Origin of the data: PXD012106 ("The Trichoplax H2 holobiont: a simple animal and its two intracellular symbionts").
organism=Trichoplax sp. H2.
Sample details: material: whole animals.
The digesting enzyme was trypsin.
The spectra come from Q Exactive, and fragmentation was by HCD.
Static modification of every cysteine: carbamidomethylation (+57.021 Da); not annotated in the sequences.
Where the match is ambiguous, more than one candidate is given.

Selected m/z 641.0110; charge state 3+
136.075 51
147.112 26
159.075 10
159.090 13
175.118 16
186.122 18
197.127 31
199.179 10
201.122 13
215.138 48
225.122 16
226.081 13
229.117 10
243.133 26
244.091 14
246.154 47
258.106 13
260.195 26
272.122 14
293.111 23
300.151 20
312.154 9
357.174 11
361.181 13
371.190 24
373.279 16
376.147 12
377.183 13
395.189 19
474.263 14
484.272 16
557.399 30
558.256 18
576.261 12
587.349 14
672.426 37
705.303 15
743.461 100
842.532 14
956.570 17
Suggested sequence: ELSTYELENVADALILK
Match confidence: confident
Modified residues: none; Elemental formula: C86H141N19O30; Error: +1.0 ppm; Explained intensity: 67%; Source protein: Cyclic nucleotide-binding domain-containing protein (TRIADDRAFT_28339, B3S3K3); Residues: 198-214; Measured neutral mass: 1920.011 Da; Residues the ladder does not order: E1-L2, S3-E8, A13-L14
What each peak is: 136.075: imm(Y), 147.112: y1, 201.122: internal LS, 215.138: a2, 225.122: b2-H2O, 226.081: internal EN-H2O, 243.133: b2, 244.091: internal EN, 258.106: internal ADA, 260.195: y2, 293.111: internal YE, 300.151: internal DAL, 312.154: b3-H2O, 357.174: internal LEN, 371.190: internal ADAL, 373.279: y3, 557.399: y5, 576.261: b5-H2O, 672.426: y6, 705.303: b6-H2O, 743.461: y7, 842.532: y8, 956.570: y9
Another precursor seems to contribute: GVDLDQLCEM(ox)SREDLAQLLDAR/4 at m/z 641.56, with 175.118: y1, 246.154: y2, 272.122: b3, 361.181: y3, 474.263: y4, 587.349: y5